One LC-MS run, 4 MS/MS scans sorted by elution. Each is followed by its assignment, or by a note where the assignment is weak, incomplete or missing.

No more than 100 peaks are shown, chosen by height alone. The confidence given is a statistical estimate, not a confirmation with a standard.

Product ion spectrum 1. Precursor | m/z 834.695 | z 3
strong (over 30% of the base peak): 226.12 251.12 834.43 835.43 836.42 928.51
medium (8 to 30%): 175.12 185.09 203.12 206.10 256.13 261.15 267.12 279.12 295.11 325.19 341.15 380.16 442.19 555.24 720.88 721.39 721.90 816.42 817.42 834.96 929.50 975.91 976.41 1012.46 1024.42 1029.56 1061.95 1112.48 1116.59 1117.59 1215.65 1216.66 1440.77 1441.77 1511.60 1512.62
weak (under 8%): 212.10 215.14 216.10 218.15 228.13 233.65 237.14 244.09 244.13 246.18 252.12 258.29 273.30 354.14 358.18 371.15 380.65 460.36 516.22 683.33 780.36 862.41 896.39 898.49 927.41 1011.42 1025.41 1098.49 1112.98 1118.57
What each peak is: [(261.15, "y2"), (780.36, "y6"), (1024.42, "y8"), (1511.60, "y12"), (975.91, "y16(2+)"), (1011.42, "y17(2+)"), (1061.95, "y18(2+)"), (1112.48, "y19(2+)"), (279.12, "b2"), (380.16, "b3"), (244.13, "y2-NH3"), (358.18, "y3-H2O"), (251.12, "a2"), (341.15, "internal PDQ"), (555.24, "internal PDQVD"), (683.33, "internal PDQVDK"), (252.12, "a2 13C"), (976.41, "y16(2+) 13C"), (1112.98, "y19(2+) 13C")]
Leading candidate: MFTTAPDQVDKEDEDFQES[Formyl]NK, 35%; anything else, 65%

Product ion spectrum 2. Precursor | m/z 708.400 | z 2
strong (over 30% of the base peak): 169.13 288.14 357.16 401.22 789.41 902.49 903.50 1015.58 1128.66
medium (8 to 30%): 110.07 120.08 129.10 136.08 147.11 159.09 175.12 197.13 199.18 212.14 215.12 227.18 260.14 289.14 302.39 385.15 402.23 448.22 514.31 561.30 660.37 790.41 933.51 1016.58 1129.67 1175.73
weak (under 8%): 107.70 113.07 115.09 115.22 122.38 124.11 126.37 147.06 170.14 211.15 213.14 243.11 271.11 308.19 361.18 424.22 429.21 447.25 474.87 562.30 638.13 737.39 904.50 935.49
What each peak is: [(175.12, "y1"), (361.18, "y3"), (448.22, "y4"), (561.30, "y5"), (660.37, "y6"), (789.41, "y7"), (902.49, "y8"), (1015.58, "y9"), (1128.66, "y10"), (288.14, "b2"), (401.22, "b3"), (514.31, "b4"), (129.10, "a1"), (260.14, "a2"), (199.18, "internal LL-CO"), (227.18, "internal LL"), (289.14, "b2 13C"), (402.23, "b3 13C"), (562.30, "y5 13C"), (790.41, "y7 13C"), (903.50, "y8 13C"), (904.50, "y8 13C2"), (1016.58, "y9 13C"), (1129.67, "y10 13C")]
Leading candidate: [Carbamyl]-LMLLLEVISGER, 65%; anything else, 35%

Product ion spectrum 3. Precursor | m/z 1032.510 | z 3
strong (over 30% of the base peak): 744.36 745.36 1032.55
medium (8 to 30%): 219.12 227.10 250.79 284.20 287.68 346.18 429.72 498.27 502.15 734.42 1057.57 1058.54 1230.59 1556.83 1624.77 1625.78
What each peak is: [(346.18, "y4"), (744.36, "y8"), (1057.57, "y11"), (227.10, "internal PE"), (745.36, "y8 13C")]
Leading candidate: FC[Carbamidomethyl]SVLQGTVM[Oxidation]LLAPEC[Carbamidomethyl]DVSLIPSVDGGGR as its M+2 isotope, 60%; anything else, 40%

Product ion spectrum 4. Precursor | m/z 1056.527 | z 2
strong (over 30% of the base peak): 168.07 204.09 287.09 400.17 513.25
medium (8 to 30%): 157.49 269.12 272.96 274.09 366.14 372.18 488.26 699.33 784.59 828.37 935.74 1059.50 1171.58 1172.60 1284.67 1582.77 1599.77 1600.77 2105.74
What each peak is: [(488.26, "y4"), (1171.58, "y10"), (1284.67, "y11"), (1599.77, "y13"), (287.09, "b2"), (400.17, "b3"), (513.25, "b4"), (699.33, "b5"), (828.37, "b6"), (1582.77, "y13-NH3"), (372.18, "a3"), (1600.77, "y13 13C")]
Leading candidate: [Acetyl]-EDLIWELLNQAQEHFGK, 40%; anything else, 60%

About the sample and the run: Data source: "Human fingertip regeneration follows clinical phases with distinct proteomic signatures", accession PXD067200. Sample species: Homo sapiens. Human fingertip amputations were treated with a silicone finger cap with a reservoir from which wound fluid was collected at regular intervals during regeneration. Wound fluid proteomes were profiled by gel-based LC-MS/MS to characterize four clinically defined regeneration phases (coagulation, hypergranulation, proliferation, epithelialization). Each wound fluid sample was separated on a gel and cut into several regions that were measured separately. Conditions of this sample: material: wound fluid; clinical group: fingertip amputation wound; treatment: silicone finger cap. Digestion: trypsin. For these measurements the instrument was Q Exactive HF.